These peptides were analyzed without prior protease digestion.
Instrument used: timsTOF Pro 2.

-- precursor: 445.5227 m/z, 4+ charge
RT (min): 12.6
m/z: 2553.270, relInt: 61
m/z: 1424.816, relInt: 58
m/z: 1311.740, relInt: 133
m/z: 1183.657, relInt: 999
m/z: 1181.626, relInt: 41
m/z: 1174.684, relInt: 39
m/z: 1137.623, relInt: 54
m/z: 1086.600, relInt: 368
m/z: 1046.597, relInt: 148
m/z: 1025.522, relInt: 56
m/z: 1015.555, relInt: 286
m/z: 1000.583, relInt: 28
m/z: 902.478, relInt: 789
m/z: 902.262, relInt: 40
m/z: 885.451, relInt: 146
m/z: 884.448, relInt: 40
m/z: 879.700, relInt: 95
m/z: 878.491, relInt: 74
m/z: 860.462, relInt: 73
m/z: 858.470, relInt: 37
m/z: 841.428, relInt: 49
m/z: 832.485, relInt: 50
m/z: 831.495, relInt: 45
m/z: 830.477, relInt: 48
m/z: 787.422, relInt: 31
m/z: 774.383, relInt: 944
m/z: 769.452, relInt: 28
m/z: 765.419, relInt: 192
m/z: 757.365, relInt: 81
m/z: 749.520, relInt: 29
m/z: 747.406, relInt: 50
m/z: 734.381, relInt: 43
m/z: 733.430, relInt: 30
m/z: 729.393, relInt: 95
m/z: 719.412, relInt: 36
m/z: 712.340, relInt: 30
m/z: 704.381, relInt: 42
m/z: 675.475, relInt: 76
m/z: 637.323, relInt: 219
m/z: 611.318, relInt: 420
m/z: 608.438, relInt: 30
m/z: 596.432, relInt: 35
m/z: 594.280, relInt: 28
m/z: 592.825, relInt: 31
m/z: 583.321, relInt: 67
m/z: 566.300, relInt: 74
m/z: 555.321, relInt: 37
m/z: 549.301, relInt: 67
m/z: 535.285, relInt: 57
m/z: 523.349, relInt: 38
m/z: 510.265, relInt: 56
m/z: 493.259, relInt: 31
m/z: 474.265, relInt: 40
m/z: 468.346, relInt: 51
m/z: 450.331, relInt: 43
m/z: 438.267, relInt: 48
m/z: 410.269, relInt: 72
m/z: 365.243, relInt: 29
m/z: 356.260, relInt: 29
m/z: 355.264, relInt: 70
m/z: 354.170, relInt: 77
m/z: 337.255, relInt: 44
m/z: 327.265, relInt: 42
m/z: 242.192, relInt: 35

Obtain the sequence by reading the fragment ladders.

Precursor record: m/z 445.5227 | charge 4+ | neutral mass 1778.062 Da.

y ions in order from the C-terminus, measured from water plus a proton (19.018):
y ion 354.170: +335.152 = an open gap
y ion 510.265: +156.095 = R
y ion 611.318: +101.053 = T
y ion 774.383: +163.065 = Y
y ion 902.478: +128.095 = K
y ion 1015.555: +113.077 = L/I
y ion 1086.600: +71.045 = A
y ion 1183.657: +97.057 = P
y ion 1311.740: +128.083 = K
y ion 1424.816: +113.076 = L/I
The whole peptide (MH+) lies 354.25 above the last y ion, matching an open gap

b series from the N-terminal end, starting value H+ (1.007):
b ion 355.264: +354.257 = an open gap
b ion 468.346: +113.082 = L/I
b ion 596.432: +128.086 = K

What the steps support is [354.257 Da]LKPALKYTR[335.152 Da]; they leave the rest open. Each L may be isoleucine.

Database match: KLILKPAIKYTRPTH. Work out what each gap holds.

The gap of 354.257 is KLI, calculated 354.263.
The gap of 335.152 is PTH, calculated 335.159.
The peptide's calculated mass is 1778.093 Da.

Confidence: very strong
Annotation: 354.17 y3, 510.27 y4, 611.32 y5, 774.38 y6, 902.48 y7, 1015.56 y8, 1086.60 y9, 1183.66 y10, 1311.74 y11, 1424.82 y12, 769.45 y13^2, 355.26 b3, 468.35 b4, 596.43 b5, 493.26 y4-17, 594.28 y5-17, 757.37 y6-17, 884.45 y7-18, 885.45 y7-17, 535.29 y9-17^2, 583.32 y10-18^2, 704.38 y12-17^2, 337.26 b3-18, 450.33 b4-18, 675.48 b6-18, 327.27 a3, 410.27 int(LKPA), 549.30 int(KYTR)